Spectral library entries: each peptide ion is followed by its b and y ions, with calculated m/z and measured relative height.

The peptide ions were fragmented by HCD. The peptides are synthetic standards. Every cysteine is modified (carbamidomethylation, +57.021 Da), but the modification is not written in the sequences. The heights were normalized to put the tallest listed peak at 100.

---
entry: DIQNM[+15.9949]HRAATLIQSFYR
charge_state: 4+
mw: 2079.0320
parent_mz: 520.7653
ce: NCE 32
mz: [175.119, 229.118, 243.129, 338.182, 456.211, 485.251, 488.269, 491.730, 527.248, 572.283, 577.772, 634.314, 690.856, 700.341, 754.886, 813.425]
intensity: [27, 5, 2, 29, 4, 23, 2, 9, 28, 100, 79, 75, 11, 61, 2, 2]
assignment: ["y1", "b2", "y3++", "y2", "b7++", "y3", "y12+++", "b8++", "b9++", "y4", "b10++", "b11++", "b12++", "y5", "b13++", "y6"]

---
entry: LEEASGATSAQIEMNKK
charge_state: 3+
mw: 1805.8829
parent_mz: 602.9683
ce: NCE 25
mz: [147.113, 243.134, 372.177, 443.214, 524.776, 530.246, 575.300, 610.819, 639.330, 649.334, 682.846, 718.364, 762.418, 782.885, 847.407, 961.514, 1048.546, 1149.593]
intensity: [7, 52, 8, 5, 4, 2, 6, 5, 18, 4, 37, 31, 5, 100, 31, 4, 3, 3]
assignment: ["y1", "b2", "b3", "b4", "y9++", "b5", "y10++", "y11++", "y12++", "y5", "y13++", "y14++", "y6", "y15++", "y16++", "y8", "y9", "y10"]

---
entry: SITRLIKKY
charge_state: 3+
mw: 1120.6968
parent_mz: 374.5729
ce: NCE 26
mz: [182.081, 201.123, 310.176, 410.774, 438.271, 458.272, 461.298, 470.819, 517.840, 571.356]
intensity: [2, 5, 5, 1, 3, 1, 100, 2, 12, 1]
assignment: ["y1", "b2", "y2", "y6++", "y3", "b4", "y7++", "b8++", "y8++", "b5"]

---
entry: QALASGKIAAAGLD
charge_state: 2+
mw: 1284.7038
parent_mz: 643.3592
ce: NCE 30
mz: [134.045, 200.103, 247.129, 304.150, 313.187, 375.187, 384.224, 385.232, 420.751, 446.225, 456.269, 471.256, 491.788, 517.262, 520.298, 576.840, 630.346, 656.373, 758.441, 769.457, 815.462, 840.494, 902.494, 911.531, 973.531, 982.568, 1039.589, 1086.615, 1157.652]
intensity: [15, 100, 52, 21, 100, 20, 29, 5, 5, 11, 3, 5, 5, 8, 13, 6, 3, 39, 7, 29, 28, 38, 61, 9, 64, 9, 29, 49, 9]
assignment: ["y1", "b2", "y2", "y3", "b3", "y4", "b4", "b8++", "b9++", "y5", "b10++", "b5", "b11++", "y6", "b12++", "b13++", "y7", "b7", "y8", "b8", "y9", "b9", "y10", "b10", "y11", "b11", "b12", "y12", "y13"]

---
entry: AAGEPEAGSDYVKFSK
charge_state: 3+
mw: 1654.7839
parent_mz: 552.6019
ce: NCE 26
mz: [143.081, 200.103, 234.145, 329.146, 381.213, 509.308, 515.764, 551.282, 615.804, 664.330, 728.851, 757.362, 771.440, 792.881, 1030.520, 1101.557, 1230.600]
intensity: [10, 7, 2, 9, 2, 2, 2, 4, 3, 100, 1, 24, 2, 5, 4, 6, 1]
assignment: ["b2", "b3", "y2", "b4", "y3", "y4", "y9++", "y10++", "y11++", "y12++", "y13++", "y14++", "y6", "y15++", "y9", "y10", "y11"]

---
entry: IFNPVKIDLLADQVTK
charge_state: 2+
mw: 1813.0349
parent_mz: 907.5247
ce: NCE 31
mz: [147.113, 248.160, 261.160, 347.229, 375.203, 472.255, 475.287, 571.324, 590.314, 622.366, 661.352, 670.385, 720.427, 774.436, 777.448, 812.503, 850.983, 887.520, 927.530, 1002.547, 1040.614, 1115.631, 1243.726, 1339.762, 1439.847, 1467.821]
intensity: [100, 42, 42, 12, 38, 12, 27, 8, 15, 27, 27, 8, 58, 23, 35, 12, 19, 27, 12, 65, 15, 69, 42, 12, 54, 12]
assignment: ["y1", "y2", "b2", "y3", "b3", "b4", "y4", "b5", "y5", "y11++", "y6", "b12++", "y13++", "y7", "y14++", "b7", "y15++", "y8", "b8", "y9", "b9", "y10", "y11", "b12", "y13", "b13"]

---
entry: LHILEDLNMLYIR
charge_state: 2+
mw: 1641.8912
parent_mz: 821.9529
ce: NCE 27
mz: [175.119, 251.150, 288.203, 364.234, 451.266, 477.318, 564.350, 606.361, 695.391, 721.388, 765.411, 809.434, 834.472, 922.518, 948.515, 1037.545, 1079.555, 1166.587, 1192.639, 1279.672, 1355.703, 1392.755, 1468.787]
intensity: [6, 100, 4, 68, 9, 14, 5, 10, 4, 8, 30, 10, 5, 13, 3, 21, 3, 32, 5, 59, 2, 54, 1]
assignment: ["y1", "b2", "y2", "b3", "y3", "b4", "y4", "b5", "y5", "b6", "y12++", "y6", "b7", "y7", "b8", "y8", "b9", "y9", "b10", "y10", "b11", "y11", "b12"]

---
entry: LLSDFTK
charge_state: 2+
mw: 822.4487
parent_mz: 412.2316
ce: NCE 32
mz: [147.113, 227.175, 248.160, 395.229, 510.256, 597.288, 710.372]
intensity: [21, 11, 35, 29, 20, 100, 54]
assignment: ["y1", "b2", "y2", "y3", "y4", "y5", "y6"]

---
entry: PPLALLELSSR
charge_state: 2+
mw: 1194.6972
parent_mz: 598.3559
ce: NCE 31
mz: [175.119, 195.113, 262.151, 308.197, 349.183, 379.234, 462.267, 492.318, 549.830, 591.310, 605.402, 704.394, 734.445, 817.478, 847.529, 888.515, 934.561, 1001.599, 1098.652]
intensity: [7, 9, 4, 17, 10, 23, 23, 17, 100, 44, 8, 65, 9, 49, 3, 89, 3, 50, 69]
assignment: ["y1", "b2", "y2", "b3", "y3", "b4", "y4", "b5", "y10++", "y5", "b6", "y6", "b7", "y7", "b8", "y8", "b9", "y9", "y10"]

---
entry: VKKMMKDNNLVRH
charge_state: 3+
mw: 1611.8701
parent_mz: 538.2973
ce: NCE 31
mz: [156.077, 228.171, 312.178, 411.246, 498.273, 524.330, 563.793, 601.823, 629.313, 638.373, 693.361, 729.408, 752.416, 757.408, 867.443, 995.538]
intensity: [15, 11, 5, 11, 5, 4, 9, 3, 29, 6, 100, 4, 4, 10, 6, 3]
assignment: ["y1", "b2", "y2", "y3", "y8++", "y4", "y9++", "b10++", "y10++", "y5", "y11++", "b12++", "y6", "y12++", "y7", "y8"]

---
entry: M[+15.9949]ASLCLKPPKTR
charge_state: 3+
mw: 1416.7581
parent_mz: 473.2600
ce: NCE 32
mz: [175.119, 219.080, 251.161, 276.167, 299.687, 306.112, 363.735, 404.262, 420.277, 500.292, 501.314, 556.834, 598.367, 600.350, 635.869, 726.462, 839.546, 999.577]
intensity: [5, 9, 3, 2, 43, 2, 4, 2, 2, 19, 28, 9, 100, 22, 14, 10, 5, 2]
assignment: ["y1", "b2", "y4++", "y2", "y5++", "b3", "y6++", "y3", "y7++", "y8++", "y4", "y9++", "y5", "y10++", "y11++", "y6", "y7", "y8"]